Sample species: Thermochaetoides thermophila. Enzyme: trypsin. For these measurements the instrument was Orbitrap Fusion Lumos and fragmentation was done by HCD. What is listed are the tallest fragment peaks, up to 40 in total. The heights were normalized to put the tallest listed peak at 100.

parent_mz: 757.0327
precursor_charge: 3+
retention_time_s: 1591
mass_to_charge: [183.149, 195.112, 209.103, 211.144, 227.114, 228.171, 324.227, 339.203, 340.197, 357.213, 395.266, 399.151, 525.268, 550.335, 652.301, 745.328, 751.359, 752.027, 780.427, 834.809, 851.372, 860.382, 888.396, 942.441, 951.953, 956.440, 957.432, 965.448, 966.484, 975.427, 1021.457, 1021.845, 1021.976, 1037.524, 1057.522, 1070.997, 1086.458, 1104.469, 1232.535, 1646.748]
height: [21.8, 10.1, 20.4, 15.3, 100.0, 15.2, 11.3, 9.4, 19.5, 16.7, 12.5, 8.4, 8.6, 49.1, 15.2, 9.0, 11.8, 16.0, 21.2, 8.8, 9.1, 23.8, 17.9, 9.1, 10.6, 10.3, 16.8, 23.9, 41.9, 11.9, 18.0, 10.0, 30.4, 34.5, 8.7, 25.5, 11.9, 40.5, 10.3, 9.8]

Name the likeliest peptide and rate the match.
KVEGEESESEKAGETEPLIAH
Confidence: very high

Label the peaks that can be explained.
209.103 is y2-18; 211.144 is b2-17; 227.114 is y2; 228.171 is b2; 324.227 is int. PLI; 339.203 is b3-18; 340.197 is y3; 357.213 is b3; 395.266 is int. PLIA; 525.268 is b5-18; 550.335 is y5; 652.301 is b12^2; 751.359 is precursor-17^3; 780.427 is y7; 851.372 is b16-18^2; 860.382 is b16^2; 888.396 is b8; 956.440 is b18-18^2; 965.448 is b18^2; 966.484 is y9; 975.427 is b9; 1021.457 is y19^2; 1037.524 is y10; 1070.997 is y20^2; 1086.458 is b10-18; 1104.469 is b10

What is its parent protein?
Reticulon-like protein (CTHT_0038600, G0S8M4, Chaetomium thermophilum), residues 338 to 358.

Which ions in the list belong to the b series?
b2, b3, b8, b9, b10, b12, b16 and b18.